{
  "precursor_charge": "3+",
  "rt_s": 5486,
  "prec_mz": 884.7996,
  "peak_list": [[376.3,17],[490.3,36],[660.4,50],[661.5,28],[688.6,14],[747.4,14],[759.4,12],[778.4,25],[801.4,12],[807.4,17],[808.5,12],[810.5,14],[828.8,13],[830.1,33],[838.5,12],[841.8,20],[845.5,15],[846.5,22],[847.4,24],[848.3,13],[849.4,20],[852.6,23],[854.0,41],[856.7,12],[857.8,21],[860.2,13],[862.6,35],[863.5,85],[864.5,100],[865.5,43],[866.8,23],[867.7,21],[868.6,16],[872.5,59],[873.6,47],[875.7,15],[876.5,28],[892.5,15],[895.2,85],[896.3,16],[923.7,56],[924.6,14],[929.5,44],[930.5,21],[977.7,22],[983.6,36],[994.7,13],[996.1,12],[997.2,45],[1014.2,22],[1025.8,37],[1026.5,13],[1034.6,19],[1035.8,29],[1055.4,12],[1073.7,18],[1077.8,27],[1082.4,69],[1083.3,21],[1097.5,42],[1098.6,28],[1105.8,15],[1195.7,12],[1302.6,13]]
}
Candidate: [TMT6plex]-GIGMGNLGPAGM[Oxidation]GMEGIGFGINK[TMT6plex]
Conf.: uncertain
Alternative assignments: [TMT6plex]-GIGMGNLGPAGMGM[Oxidation]EGIGFGINK[TMT6plex], outside chance
Localization is not certain.
Source protein: Heterogeneous nuclear ribonucleoprotein M (Hnrnpm, Q9D0E1) | Protein positions: 322-344 | Species: Mus musculus
Fragment annotation, assuming the first: y1+ 376.3; y2+ 490.3; y4+ 660.4; y5+ 807.4; y6+ 864.5; y8+ 1034.6; y13++ 778.4; y15++ 862.6; b6+ 759.4; b7+ 872.5; b8+ 929.5; b10+ 1097.5; b16++ 838.5; b17++ 895.2; b18++ 923.7; b19++ 997.2; b20++ 1025.8; b21++ 1082.4; y6-H2O+ 846.5; y4+ 13C 661.5; y6+ 13C 865.5; b8+ 13C 930.5

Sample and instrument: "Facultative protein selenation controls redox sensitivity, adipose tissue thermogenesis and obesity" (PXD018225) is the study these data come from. Organism(s): Mus musculus. Digest: trypsin. Recorded with CID fragmentation (instrument: LTQ Orbitrap Velos). Fragment masses are of low resolution, good to about 0.5 m/z.